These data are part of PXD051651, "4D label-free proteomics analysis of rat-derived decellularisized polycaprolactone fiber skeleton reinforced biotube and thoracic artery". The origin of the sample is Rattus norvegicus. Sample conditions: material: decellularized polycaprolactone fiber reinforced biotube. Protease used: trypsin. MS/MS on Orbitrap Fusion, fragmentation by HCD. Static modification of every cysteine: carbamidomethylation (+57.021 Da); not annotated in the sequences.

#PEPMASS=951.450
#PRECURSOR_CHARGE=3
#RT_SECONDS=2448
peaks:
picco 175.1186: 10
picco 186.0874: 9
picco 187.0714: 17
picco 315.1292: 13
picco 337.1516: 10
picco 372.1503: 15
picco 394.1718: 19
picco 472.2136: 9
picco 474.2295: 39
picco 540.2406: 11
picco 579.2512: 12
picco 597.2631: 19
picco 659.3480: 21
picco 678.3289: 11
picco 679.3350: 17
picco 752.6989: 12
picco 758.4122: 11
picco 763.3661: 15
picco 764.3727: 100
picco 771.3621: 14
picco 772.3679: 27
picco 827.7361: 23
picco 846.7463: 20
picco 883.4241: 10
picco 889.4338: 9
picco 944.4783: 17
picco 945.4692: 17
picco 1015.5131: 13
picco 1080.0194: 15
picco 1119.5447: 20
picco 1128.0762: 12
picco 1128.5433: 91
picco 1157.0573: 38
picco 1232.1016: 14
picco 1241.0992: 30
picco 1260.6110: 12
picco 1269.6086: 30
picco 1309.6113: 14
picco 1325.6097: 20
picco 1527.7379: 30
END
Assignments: no assignments
Ranking: no peptide assigned
Observed mass: 2851.328 Da